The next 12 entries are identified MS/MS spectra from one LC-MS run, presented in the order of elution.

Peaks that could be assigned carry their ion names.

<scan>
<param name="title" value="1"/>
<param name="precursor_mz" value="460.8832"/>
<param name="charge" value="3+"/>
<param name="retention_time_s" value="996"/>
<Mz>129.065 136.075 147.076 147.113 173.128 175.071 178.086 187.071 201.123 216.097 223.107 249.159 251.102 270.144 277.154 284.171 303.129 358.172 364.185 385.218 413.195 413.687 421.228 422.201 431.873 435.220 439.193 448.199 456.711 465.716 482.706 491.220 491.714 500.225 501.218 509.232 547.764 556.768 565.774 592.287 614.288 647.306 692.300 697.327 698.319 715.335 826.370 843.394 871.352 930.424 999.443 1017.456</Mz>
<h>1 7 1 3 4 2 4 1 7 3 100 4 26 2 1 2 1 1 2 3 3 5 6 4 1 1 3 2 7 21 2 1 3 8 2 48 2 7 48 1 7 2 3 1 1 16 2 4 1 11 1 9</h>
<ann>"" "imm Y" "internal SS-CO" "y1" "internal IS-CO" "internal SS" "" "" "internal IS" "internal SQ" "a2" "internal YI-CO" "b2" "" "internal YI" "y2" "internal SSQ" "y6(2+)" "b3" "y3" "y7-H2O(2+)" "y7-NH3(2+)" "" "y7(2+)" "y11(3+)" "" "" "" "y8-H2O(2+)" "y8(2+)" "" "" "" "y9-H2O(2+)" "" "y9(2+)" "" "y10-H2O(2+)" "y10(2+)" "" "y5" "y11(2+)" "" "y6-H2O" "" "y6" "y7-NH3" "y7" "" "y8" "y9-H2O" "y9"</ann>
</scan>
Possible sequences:
- SYISSQTNDTHK	99%
Molecular formula: C57H89N17O23 | Error: -2.9 ppm | Bonds covered: 10 of 11 | Measured neutral mass: 1379.628 Da

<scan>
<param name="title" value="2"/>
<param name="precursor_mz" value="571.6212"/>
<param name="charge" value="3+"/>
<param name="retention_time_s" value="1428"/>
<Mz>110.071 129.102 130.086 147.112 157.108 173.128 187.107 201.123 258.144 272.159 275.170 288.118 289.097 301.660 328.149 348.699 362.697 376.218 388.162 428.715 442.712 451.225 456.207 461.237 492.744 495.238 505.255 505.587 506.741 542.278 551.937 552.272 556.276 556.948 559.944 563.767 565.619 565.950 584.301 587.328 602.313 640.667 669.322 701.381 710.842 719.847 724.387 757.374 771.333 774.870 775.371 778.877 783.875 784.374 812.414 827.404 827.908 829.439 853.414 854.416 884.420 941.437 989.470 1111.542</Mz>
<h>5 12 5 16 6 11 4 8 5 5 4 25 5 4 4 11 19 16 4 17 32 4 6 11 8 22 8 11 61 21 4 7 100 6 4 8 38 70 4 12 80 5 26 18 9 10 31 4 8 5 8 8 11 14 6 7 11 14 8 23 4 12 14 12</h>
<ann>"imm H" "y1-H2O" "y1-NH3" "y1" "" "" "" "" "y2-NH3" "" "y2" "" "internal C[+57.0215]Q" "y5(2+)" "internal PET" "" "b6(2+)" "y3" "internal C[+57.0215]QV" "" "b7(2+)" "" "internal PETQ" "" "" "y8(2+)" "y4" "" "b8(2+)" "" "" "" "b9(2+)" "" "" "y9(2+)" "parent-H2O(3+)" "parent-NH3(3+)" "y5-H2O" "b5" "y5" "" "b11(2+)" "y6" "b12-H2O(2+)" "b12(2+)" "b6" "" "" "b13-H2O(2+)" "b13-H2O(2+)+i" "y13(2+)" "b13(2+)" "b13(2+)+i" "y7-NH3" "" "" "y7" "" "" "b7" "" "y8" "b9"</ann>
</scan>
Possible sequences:
- RPVFSHC[+57.0215]QVPETQK	99%
Molecular formula: C74H117N23O22S | Error: -2.7 ppm | Bonds covered: 10 of 13 | Measured neutral mass: 1711.842 Da

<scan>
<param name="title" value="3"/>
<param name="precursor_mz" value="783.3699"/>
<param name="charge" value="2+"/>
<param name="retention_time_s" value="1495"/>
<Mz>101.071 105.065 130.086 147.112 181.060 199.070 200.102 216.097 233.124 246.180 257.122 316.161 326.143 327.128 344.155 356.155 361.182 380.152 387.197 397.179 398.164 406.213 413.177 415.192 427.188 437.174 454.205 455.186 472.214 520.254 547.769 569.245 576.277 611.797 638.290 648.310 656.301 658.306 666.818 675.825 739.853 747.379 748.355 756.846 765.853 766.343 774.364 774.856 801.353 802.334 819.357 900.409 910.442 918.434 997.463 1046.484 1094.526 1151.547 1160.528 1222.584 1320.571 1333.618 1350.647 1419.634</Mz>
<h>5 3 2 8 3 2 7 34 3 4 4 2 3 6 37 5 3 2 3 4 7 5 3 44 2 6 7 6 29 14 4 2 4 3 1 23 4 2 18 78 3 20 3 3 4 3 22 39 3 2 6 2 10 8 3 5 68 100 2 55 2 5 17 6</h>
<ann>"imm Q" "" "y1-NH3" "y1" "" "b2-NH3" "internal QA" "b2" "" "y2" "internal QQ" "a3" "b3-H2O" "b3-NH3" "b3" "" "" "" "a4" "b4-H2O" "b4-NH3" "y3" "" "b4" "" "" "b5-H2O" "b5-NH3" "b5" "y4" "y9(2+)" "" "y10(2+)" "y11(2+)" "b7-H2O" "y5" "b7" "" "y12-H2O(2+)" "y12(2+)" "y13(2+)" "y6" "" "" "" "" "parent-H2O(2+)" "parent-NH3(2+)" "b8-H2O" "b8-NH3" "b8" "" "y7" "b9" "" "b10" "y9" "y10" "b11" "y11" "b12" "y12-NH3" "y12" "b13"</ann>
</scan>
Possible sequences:
- SQQAGPSYVQNC[+57.0215]VK	99%
Molecular formula: C65H104N20O23S | Error: -3.3 ppm | Bonds covered: 12 of 13 | Measured neutral mass: 1564.725 Da

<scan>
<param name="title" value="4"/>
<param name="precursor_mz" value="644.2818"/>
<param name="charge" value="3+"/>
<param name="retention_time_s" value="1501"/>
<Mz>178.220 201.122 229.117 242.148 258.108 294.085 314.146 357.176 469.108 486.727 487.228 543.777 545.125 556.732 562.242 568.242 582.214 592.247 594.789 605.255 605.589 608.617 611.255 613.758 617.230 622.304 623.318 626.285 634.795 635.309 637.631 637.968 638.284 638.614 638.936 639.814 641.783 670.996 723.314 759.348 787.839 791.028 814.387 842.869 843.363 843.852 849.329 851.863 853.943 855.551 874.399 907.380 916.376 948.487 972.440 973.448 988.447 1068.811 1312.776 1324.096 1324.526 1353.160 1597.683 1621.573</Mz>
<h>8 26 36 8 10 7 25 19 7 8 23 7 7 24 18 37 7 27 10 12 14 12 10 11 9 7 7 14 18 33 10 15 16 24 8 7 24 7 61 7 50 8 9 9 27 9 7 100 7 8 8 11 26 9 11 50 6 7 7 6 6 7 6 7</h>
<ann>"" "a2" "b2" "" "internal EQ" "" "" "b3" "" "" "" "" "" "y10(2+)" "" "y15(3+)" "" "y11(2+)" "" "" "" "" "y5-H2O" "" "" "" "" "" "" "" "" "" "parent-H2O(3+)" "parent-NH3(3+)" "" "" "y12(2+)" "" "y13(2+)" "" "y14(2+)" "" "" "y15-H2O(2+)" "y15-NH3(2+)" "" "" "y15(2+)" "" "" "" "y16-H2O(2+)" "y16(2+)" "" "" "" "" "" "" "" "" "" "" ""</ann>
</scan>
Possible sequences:
- VEQEYVASAMHGDSHDR	90%
Molecular formula: C79H119N25O30S | Error: -2.1 ppm | Bonds covered: 7 of 16 | Measured neutral mass: 1929.824 Da

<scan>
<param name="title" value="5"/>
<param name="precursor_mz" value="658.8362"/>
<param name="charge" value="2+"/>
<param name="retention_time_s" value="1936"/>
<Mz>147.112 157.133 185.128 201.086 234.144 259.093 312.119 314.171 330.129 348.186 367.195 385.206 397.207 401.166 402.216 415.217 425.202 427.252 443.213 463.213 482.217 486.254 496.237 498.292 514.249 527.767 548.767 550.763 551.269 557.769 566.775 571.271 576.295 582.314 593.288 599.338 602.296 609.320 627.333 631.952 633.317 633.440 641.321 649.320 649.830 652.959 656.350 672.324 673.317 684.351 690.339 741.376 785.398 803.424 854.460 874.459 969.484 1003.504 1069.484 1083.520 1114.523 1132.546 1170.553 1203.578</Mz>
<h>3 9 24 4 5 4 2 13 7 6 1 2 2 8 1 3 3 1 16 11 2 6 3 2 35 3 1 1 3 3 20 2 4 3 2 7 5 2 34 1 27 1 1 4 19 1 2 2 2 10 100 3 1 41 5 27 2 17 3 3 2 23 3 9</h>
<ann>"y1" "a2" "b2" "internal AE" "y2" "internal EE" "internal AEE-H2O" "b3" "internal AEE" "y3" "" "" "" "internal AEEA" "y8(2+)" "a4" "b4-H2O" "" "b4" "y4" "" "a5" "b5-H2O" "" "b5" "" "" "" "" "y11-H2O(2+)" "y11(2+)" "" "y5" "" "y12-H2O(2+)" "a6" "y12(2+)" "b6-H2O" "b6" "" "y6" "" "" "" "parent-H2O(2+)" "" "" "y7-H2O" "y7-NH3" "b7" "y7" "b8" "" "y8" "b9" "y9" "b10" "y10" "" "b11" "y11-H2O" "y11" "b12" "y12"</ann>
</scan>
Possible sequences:
- IAEEALGGLDNSK	99%
Molecular formula: C55H93N15O22 | Error: -3.1 ppm | Bonds covered: 12 of 12 | Measured neutral mass: 1315.658 Da

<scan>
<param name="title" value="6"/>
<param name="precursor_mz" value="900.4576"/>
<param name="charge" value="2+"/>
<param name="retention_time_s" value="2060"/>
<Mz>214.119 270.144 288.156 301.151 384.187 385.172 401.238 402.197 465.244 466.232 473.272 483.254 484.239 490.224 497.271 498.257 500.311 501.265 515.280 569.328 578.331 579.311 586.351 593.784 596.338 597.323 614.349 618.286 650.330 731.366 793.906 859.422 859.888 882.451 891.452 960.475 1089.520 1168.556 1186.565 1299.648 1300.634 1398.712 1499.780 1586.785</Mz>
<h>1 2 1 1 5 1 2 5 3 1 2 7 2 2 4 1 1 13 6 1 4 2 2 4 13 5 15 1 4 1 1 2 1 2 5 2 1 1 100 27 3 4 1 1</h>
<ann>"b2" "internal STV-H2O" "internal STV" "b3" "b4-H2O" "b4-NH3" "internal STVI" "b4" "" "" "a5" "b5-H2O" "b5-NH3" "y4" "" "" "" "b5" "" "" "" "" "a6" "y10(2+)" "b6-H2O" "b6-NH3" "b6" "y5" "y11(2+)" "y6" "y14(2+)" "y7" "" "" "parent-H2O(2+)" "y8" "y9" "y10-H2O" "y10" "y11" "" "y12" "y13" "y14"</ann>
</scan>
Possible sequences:
- VNSTVIPETQLQAEDR	99%
Molecular formula: C75H126N22O29 | Error: -3.0 ppm | Bonds covered: 11 of 15 | Measured neutral mass: 1798.901 Da

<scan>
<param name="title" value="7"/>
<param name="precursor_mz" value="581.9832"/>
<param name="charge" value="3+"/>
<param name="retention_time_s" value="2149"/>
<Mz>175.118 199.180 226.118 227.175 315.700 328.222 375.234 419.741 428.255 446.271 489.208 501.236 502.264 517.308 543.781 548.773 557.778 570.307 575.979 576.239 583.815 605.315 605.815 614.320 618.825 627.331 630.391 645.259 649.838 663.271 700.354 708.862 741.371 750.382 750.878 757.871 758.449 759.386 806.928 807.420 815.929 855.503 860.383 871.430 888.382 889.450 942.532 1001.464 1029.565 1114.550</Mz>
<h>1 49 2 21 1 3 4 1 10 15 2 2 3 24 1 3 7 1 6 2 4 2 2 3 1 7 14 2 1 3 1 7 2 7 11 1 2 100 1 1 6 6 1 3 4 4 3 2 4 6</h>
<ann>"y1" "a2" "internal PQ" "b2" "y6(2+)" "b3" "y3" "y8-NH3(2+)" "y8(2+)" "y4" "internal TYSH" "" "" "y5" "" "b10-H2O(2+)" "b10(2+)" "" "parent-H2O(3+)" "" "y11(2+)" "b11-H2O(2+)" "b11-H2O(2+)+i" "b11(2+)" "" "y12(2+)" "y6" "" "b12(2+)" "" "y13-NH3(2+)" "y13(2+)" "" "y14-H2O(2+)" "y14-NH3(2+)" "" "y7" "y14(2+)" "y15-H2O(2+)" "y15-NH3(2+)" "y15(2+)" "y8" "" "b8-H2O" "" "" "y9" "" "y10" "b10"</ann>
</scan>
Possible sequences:
- LITYSHSSPQLAASLR	99%
Molecular formula: C77H126N22O24 | Error: -2.2 ppm | Bonds covered: 14 of 15 | Measured neutral mass: 1742.928 Da

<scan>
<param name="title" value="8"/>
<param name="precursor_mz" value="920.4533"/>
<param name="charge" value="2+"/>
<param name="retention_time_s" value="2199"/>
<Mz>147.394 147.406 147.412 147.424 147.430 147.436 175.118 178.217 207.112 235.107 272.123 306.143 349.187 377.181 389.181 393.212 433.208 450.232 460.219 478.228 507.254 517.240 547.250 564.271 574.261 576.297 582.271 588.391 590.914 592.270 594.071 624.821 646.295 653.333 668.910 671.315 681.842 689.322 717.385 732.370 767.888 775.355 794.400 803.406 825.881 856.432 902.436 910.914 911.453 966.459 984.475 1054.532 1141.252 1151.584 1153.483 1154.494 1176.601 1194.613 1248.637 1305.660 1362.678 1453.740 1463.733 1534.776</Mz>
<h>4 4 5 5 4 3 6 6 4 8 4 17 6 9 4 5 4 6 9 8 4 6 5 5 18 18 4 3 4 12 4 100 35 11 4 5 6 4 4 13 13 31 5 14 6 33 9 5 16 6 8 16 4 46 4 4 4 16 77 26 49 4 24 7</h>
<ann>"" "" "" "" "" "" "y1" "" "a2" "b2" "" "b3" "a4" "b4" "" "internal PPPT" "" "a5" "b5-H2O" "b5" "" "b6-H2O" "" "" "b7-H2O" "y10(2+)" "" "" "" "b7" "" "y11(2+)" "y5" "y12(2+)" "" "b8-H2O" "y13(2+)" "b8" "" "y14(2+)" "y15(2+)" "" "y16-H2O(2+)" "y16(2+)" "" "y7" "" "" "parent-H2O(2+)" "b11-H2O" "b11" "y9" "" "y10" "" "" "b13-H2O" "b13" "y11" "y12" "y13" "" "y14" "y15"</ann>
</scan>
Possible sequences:
- YAAATGGPPPTPLPNMER	99%
Molecular formula: C81H126N22O25S | Error: -3.5 ppm | Bonds covered: 11 of 17 | Measured neutral mass: 1838.892 Da

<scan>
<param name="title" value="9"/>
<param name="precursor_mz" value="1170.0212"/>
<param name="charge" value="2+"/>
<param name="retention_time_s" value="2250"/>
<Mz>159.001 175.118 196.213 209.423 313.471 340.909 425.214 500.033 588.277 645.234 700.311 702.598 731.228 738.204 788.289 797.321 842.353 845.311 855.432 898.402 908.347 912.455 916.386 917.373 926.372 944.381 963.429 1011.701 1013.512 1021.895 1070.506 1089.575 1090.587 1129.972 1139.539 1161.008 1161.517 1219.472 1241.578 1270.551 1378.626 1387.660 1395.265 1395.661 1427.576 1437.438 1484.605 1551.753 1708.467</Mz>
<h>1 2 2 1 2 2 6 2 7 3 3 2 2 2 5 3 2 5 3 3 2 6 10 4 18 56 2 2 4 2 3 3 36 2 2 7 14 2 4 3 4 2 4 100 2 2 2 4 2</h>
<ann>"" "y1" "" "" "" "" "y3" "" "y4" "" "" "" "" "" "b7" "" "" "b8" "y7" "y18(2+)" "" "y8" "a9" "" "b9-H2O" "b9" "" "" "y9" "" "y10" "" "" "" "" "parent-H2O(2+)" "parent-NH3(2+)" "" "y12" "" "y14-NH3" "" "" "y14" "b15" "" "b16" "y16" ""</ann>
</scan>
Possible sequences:
- GLEDEEDGVPGGNGTGPGIYSYR	99%
Molecular formula: C99H147N27O39 | Error: -3.0 ppm | Bonds covered: 12 of 22 | Measured neutral mass: 2338.028 Da

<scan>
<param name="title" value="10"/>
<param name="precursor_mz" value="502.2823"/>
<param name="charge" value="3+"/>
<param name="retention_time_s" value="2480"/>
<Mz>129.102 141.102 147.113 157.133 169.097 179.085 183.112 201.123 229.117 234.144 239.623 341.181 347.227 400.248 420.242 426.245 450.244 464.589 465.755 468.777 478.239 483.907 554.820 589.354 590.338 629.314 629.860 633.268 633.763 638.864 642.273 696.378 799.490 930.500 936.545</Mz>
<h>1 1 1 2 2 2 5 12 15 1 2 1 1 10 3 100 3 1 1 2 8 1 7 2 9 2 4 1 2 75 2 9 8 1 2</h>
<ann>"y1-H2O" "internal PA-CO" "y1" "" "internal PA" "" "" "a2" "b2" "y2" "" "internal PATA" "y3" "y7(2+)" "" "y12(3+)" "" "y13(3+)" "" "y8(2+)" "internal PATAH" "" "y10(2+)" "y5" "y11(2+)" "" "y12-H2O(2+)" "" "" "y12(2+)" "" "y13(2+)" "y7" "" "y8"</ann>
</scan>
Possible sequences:
- LDPATAHPLLELSK	99%
Molecular formula: C68H113N17O21 | Error: -3.1 ppm | Bonds covered: 10 of 13 | Measured neutral mass: 1503.825 Da

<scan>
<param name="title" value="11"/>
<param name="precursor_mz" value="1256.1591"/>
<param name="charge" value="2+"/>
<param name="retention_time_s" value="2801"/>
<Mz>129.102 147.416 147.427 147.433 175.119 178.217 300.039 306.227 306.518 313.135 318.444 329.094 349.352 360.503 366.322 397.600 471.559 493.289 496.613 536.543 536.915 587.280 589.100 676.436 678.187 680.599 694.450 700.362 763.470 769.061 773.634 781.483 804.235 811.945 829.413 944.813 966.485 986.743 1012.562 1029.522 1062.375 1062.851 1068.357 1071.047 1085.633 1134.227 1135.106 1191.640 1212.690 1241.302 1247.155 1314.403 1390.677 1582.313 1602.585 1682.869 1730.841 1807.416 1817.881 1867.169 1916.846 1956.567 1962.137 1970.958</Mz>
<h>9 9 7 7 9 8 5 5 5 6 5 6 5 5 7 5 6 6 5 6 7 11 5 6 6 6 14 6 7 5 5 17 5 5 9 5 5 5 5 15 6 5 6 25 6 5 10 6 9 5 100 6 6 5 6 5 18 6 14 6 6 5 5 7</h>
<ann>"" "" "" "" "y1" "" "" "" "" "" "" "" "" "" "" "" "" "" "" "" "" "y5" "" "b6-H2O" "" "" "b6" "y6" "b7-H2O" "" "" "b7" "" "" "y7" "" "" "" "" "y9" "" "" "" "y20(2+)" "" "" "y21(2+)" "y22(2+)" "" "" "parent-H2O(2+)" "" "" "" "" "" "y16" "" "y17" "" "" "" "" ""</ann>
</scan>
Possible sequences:
- ELKPLLSPSSETTVTVELPEADR	90%
Molecular formula: C109H183N27O40 | Error: -3.2 ppm | Bonds covered: 10 of 22 | Measured neutral mass: 2510.304 Da

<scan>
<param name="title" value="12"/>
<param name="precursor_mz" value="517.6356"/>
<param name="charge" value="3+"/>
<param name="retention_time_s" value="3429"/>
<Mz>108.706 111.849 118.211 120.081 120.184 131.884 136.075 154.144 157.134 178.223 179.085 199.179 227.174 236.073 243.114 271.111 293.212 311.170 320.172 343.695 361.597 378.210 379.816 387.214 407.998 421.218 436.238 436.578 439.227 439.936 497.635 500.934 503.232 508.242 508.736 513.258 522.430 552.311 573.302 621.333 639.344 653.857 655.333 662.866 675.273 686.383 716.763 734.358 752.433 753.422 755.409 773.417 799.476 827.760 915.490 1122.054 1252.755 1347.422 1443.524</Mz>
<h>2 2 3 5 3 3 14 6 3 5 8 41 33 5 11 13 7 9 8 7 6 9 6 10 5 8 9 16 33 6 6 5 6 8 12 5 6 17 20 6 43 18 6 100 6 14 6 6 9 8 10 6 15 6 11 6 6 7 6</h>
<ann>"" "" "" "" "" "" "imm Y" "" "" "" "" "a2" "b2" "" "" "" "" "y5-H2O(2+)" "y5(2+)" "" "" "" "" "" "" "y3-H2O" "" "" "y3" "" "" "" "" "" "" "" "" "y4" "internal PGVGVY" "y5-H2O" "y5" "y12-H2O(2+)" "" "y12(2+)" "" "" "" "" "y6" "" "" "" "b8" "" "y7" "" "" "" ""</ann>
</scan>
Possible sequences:
- LLPGVGVYLSLYTR	90%
Molecular formula: C74H119N17O19 | Error: -1.2 ppm | Bonds covered: 6 of 13 | Measured neutral mass: 1549.885 Da

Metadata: Sample details: run type: standard. Fragmentation | HCD. Source: synthetic peptides.